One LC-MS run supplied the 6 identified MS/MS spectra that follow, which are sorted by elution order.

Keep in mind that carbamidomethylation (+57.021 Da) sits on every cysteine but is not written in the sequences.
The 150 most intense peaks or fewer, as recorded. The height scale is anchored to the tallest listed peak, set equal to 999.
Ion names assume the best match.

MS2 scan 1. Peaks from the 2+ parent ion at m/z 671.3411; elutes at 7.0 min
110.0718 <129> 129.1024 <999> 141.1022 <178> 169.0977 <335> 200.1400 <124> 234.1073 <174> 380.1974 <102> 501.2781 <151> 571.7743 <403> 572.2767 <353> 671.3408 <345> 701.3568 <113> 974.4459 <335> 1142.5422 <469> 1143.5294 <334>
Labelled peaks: 501.28 y5+, 701.36 y7+, 974.45 y10+, 1142.54 y12+, 571.77 y12++, 200.14 b2+, 671.34 parent++, 141.10 int(PA-CO), 169.10 int(PA), 572.28 y12++ isotope
Shortlist:
1. AKPASDAAEGPTAR	0.90
Intensity explained: 62%
Stretches of unproven order: A1-K2, P3-A4, S5-A7, A8-E9, G10-R14

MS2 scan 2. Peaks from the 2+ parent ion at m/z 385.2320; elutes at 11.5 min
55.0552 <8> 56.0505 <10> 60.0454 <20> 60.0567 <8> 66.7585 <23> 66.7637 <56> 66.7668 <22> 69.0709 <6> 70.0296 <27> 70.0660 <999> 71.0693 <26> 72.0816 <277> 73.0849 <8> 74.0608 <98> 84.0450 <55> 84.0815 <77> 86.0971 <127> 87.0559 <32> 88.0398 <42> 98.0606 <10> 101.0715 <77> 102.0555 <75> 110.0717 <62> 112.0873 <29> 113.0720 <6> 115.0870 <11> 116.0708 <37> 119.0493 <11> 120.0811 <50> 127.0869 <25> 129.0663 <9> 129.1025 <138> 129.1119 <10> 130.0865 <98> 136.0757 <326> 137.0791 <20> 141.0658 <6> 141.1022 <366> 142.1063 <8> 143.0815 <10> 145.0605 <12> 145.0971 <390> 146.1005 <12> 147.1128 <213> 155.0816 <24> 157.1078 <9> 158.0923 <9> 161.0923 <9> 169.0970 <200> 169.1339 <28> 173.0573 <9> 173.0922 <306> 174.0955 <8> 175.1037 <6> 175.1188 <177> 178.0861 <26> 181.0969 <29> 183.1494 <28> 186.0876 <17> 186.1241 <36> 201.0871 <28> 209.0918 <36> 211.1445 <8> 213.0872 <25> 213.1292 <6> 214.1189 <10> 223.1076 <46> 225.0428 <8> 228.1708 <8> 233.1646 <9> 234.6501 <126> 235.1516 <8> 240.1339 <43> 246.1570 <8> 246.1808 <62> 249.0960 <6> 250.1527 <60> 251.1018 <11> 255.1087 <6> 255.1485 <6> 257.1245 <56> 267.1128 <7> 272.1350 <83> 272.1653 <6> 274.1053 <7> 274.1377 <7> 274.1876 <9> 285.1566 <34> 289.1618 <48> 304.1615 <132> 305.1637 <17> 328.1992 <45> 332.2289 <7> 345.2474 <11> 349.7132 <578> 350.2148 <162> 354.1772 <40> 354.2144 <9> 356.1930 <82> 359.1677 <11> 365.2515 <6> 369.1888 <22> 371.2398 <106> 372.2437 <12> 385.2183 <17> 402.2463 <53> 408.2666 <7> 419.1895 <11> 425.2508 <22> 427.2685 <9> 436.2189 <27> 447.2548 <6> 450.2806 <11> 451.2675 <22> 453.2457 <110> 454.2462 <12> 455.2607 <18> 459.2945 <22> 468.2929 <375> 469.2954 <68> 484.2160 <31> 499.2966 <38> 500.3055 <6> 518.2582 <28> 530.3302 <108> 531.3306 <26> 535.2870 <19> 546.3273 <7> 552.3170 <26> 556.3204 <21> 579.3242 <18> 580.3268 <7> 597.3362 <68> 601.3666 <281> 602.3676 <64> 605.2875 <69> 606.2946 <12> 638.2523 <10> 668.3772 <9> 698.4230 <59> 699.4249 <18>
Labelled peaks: 147.11 y1+, 246.18 y2+, 345.25 y3+, 459.29 y4+, 530.33 y5+, 601.37 y6+, 698.42 y7+, 349.71 y7++, 169.10 b2+, 240.13 b3+, 129.10 y1-H2O+, 130.09 y1-NH3+, 228.17 y2-H2O+, 141.10 a2+, 115.09 int(AA-CO), 143.08 int(AA), 158.09 int(AN-CO), 186.09 int(AN), 186.12 int(NV-CO), 214.12 int(NV), 257.12 int(AAN), 285.16 int(ANV), 354.18 int(PAAN), 356.19 int(AANV), 453.25 int(PAANV), 552.32 int(PAANVV), 70.07 imm(P), 72.08 imm(V), 84.08 imm(K-NH3), 87.06 imm(N), 71.07 imm(P) isotope, 73.08 imm(V) isotope, 142.11 a2+ isotope, 350.21 y7++ isotope, 454.25 int(PAANV) isotope, 531.33 y5+ isotope, 602.37 y6+ isotope, 699.42 y7+ isotope
Shortlist:
1. APAANVVK	0.99
Intensity explained: 51%
Stretches of unproven order: none

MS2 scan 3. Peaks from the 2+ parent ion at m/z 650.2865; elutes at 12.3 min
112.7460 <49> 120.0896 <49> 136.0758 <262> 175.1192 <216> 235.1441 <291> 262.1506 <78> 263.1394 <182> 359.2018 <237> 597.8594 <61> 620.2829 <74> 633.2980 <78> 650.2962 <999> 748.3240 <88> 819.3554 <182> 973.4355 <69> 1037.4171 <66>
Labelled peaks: 175.12 y1+, 633.30 y6+, 748.32 y7+, 819.36 y8+, 263.14 b2+, 973.44 y10-CH4SO+, 235.14 a2+, 136.08 imm(Y)
Shortlist:
1. VYAM[Oxidation]ADGQTGDR	0.90
Intensity explained: 46%
Stretches of unproven order: V1-Y2, A3-M4, G7-D11

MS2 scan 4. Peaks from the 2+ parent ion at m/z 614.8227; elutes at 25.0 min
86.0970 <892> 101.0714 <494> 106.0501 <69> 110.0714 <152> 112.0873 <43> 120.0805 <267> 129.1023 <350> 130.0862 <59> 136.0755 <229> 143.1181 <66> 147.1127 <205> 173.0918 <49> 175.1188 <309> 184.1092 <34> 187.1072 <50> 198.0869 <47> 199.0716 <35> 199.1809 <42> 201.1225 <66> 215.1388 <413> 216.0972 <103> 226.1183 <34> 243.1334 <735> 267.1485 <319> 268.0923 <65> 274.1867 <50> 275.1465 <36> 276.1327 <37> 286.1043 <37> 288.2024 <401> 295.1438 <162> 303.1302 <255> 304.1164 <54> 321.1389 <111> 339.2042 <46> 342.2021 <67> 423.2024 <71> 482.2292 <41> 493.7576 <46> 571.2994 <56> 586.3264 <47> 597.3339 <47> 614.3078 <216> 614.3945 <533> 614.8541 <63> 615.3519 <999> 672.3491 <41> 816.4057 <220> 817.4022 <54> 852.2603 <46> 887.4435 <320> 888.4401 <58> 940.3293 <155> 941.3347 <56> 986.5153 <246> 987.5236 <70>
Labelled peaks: 147.11 y1+, 571.30 y5+, 672.35 y6+, 816.41 y8+, 887.44 y9+, 986.52 y10+, 493.76 y10++, 243.13 b2+, 342.20 b3+, 129.10 y1-H2O+, 130.09 y1-NH3+, 215.14 a2+, 198.09 int(AGS-H2O), 216.10 int(AGS), 86.10 imm(L/I), 110.07 imm(H), 817.40 y8+ isotope, 888.44 y9+ isotope, 987.52 y10+ isotope
Shortlist:
1. IEVAGSTHVGMK	0.99
Intensity explained: 42%
Stretches of unproven order: I1-E2, G5-S6, H8-M11

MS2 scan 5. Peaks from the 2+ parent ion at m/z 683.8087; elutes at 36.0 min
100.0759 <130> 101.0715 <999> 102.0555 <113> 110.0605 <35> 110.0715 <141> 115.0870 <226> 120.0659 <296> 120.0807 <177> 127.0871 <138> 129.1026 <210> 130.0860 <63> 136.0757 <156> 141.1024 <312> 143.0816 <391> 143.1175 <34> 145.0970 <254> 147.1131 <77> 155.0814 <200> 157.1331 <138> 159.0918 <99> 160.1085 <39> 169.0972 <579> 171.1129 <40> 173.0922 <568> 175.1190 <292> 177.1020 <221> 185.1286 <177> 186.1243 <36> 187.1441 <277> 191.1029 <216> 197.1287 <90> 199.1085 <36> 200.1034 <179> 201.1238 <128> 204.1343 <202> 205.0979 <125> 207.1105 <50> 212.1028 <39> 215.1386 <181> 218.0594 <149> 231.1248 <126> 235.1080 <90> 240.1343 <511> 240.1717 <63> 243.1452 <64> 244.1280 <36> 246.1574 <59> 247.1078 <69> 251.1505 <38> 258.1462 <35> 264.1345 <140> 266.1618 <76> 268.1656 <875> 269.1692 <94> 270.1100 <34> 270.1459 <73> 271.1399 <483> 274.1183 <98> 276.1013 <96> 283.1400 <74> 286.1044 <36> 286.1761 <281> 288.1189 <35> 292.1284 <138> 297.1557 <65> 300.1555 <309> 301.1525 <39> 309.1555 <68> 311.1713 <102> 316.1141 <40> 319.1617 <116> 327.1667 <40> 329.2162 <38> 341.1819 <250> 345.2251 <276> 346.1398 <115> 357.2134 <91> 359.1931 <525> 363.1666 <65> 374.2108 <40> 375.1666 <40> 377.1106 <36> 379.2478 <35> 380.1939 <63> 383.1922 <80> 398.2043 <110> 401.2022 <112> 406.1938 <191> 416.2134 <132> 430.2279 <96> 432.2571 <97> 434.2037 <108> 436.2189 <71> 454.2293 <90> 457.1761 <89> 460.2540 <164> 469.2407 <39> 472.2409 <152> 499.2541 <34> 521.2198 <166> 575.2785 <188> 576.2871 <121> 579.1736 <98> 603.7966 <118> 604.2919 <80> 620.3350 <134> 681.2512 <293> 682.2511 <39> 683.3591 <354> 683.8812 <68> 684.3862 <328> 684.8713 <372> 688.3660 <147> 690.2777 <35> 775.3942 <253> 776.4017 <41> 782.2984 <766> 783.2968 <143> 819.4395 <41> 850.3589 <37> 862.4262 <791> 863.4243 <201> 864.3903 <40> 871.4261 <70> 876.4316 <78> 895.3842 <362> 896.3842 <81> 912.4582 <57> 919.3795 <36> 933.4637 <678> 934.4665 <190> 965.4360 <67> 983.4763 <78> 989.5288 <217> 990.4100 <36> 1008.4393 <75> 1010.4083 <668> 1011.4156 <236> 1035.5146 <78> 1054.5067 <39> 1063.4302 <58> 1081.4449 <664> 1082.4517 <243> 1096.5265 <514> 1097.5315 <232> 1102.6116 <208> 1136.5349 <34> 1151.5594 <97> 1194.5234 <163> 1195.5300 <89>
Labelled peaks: 147.11 y1+, 204.13 y2+, 319.16 y3+, 406.19 y4+, 521.22 y5+, 681.25 y6+, 782.30 y7+, 895.38 y8+, 1010.41 y9+, 1081.44 y10+, 1194.52 y11+, 173.09 b2+, 286.18 b3+, 357.21 b4+, 472.24 b5+, 129.10 y1-H2O+, 130.09 y1-NH3+, 186.12 y2-H2O+, 301.15 y3-H2O+, 1063.43 y10-H2O+, 155.08 b2-H2O+, 268.17 b3-H2O+, 454.23 b5-H2O+, 145.10 a2+, 329.22 a4+, 300.16 int(LAD), 375.17 int(ITC), 377.11 int(TCD), 401.20 int(TLAD), 269.17 b3-H2O+ isotope, 682.25 y6+ isotope, 783.30 y7+ isotope, 896.38 y8+ isotope, 1011.42 y9+ isotope, 1082.45 y10+ isotope, 1195.53 y11+ isotope
Shortlist:
1. ATLADITCDSDGK	0.99
Intensity explained: 31%
Stretches of unproven order: A1-T2
Probable co-eluting peptide: AAQYASSIDDVAR (2+), giving 143.08 b2+, 175.12 y1+, 246.16 y2+, 271.14 b3+, 345.23 y3+, 434.20 b4+, 460.25 y4+, 575.28 y5+, 688.37 y6+, 775.39 y7+, 862.43 y8+, 933.46 y9+, 1096.53 y10+

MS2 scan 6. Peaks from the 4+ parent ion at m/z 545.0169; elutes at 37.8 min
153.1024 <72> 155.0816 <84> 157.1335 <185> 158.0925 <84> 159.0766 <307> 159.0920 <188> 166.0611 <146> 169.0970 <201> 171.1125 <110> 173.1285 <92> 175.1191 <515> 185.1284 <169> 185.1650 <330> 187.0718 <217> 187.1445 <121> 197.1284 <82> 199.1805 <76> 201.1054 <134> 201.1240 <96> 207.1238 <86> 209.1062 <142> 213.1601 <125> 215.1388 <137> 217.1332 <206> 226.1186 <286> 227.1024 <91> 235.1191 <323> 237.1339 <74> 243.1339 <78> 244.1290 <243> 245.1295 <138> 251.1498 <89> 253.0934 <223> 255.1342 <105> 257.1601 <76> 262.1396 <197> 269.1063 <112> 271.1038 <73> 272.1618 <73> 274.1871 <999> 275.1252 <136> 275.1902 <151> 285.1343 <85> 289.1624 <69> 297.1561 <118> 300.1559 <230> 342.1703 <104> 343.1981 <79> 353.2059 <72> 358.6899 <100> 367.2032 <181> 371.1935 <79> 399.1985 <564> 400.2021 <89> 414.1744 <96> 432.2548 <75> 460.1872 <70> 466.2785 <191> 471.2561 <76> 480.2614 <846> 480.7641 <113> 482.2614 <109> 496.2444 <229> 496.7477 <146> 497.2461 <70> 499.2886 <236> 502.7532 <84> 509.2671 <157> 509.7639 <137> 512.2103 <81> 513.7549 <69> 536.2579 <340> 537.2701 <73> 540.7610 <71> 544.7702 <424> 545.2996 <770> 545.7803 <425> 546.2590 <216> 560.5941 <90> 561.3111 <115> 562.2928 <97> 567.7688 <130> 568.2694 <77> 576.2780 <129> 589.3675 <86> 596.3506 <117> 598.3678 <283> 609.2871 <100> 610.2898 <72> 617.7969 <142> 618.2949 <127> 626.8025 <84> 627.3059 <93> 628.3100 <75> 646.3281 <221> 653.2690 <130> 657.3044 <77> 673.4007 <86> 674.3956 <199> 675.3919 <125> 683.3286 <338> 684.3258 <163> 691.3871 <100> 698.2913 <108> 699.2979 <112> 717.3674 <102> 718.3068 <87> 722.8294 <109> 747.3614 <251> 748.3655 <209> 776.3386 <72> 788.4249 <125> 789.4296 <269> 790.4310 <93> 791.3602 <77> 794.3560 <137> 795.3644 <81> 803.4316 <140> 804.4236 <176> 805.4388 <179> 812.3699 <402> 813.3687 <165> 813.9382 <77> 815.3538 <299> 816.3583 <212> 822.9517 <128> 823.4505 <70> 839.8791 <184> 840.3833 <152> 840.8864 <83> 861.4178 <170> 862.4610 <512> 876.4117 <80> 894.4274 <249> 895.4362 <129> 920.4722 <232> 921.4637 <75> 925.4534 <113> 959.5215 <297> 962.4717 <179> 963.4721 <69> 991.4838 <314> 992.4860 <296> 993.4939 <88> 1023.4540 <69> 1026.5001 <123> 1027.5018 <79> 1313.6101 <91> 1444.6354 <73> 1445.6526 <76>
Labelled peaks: 262.14 y2+, 399.20 y3+, 536.26 y4+, 683.33 y5+, 342.17 y5++, 812.37 y6+, 925.45 y7+, 1026.50 y8+, 513.75 y8++, 1313.61 y11+, 657.30 y11++, 722.83 y12++, 791.36 y13++, 839.88 y14++, 244.13 b2+, 499.29 b5+, 367.20 b7++, 576.28 b11++, 626.80 b12++, 794.36 y6-H2O+, 226.12 b2-H2O+, 227.10 b2-NH3+, 297.16 b3-H2O+, 482.26 b5-NH3+, 358.69 b7-NH3++, 502.75 b10-H2O++, 567.77 b11-NH3++, 617.80 b12-H2O++, 540.76 parent-NH3++++, 300.16 int(DAL), 371.19 int(DALA), 414.17 int(EFH), 653.27 int(PHMSAE), 400.20 y3+ isotope, 568.27 b11-NH3++ isotope, 618.29 b12-H2O++ isotope, 627.31 b12++ isotope, 684.33 y5+ isotope, 795.36 y6-H2O+ isotope, 813.37 y6+ isotope, 840.38 y14++ isotope, 840.89 y14++ 2nd isotope, 1027.50 y8+ isotope
Shortlist:
1. KDALAPHMSAETLEFHHDK	0.99
Intensity explained: 26%
Stretches of unproven order: K1-D2, A3-A5, S9-E11, D18-K19
Probable co-eluting peptide: MPGSESTLLR (2+), giving 175.12 y1+, 589.37 y5+, 805.44 y7+, 862.46 y8+, 959.52 y9+

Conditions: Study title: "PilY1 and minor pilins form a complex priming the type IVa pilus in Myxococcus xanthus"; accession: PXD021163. Origin (species): Myxococcus xanthus DK 1622. The study asks how PilY1 and four minor pilins contribute to type IVa pilus extension in Myxococcus xanthus. Label-free proteomics was used on whole-cell extracts of cells grown on CTT agar and on pull-downs of tagged PilY1.3 or PilW3 against tagged GFP controls, to find interaction partners within the pilus machine. Experimental condition: strain: DK1622 derivative. Proteins were cut into peptides with trypsin. The data come from Q Exactive.